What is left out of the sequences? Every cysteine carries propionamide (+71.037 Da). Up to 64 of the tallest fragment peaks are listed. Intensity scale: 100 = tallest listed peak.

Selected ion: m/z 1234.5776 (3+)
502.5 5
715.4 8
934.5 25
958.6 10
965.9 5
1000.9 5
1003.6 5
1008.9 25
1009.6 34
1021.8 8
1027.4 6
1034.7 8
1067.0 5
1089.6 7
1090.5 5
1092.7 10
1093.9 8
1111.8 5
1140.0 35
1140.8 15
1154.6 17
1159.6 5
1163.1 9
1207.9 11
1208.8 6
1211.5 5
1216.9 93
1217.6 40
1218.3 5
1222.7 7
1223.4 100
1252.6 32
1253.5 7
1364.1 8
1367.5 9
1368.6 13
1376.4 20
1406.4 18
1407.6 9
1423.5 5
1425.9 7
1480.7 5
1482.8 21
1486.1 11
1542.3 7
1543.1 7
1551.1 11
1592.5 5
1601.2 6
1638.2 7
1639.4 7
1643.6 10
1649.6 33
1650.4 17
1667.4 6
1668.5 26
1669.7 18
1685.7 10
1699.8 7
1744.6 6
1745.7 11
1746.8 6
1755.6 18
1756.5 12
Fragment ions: 715.4 [y6] | 958.6 [y8 +NE] | 1089.6 [y9 +M] | 1252.6 [y10 +Y] | 1367.5 [y11 +D] | 1480.7 [y12 +L] | 1643.6 [y13 +Y] | 1008.9 [y17^2+] | 1140.0 [y19^2+ +FD] | 1376.4 [y23^2+] | 1425.9 [y24^2+ +V] | 1482.8 [y25^2+ +N] | 1638.2 [y27^2+ +CH] | 1092.7 [y27^3+] | 1154.6 [y29^3+ +NA] | 1423.5 [b12] | 1685.7 [b14 +FD] | 1111.8 [b19^2+] | 934.5 [b8-NH3] | 1216.9 [b21-H2O^2+ or b21-NH3^2+] | 1364.1 [b23-NH3^2+ or b23-H2O^2+] | 1551.1 [b26^2+ or y26^2+] | 1649.6 [b28-H2O^2+ or b28-NH3^2+] | 1090.5 [y9 isotope] | 1253.5 [y10 isotope]
Call: QLNACHNVTQQDFDSGKTYLDYMNENVDVLR, 99%
Chemical formula: C157H241N45O55S2
Precursor mass error: +6.0 ppm
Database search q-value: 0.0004
Precursor neutral mass: 3700.711 Da

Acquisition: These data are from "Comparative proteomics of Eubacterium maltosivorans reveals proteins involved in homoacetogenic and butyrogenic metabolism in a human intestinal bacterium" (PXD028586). The sample was obtained from Eubacterium maltosivorans. Cleavage enzyme: trypsin. MS instrument: LTQ Orbitrap | fragmentation: CID. Fragment masses are of low resolution, good to about 0.5 m/z.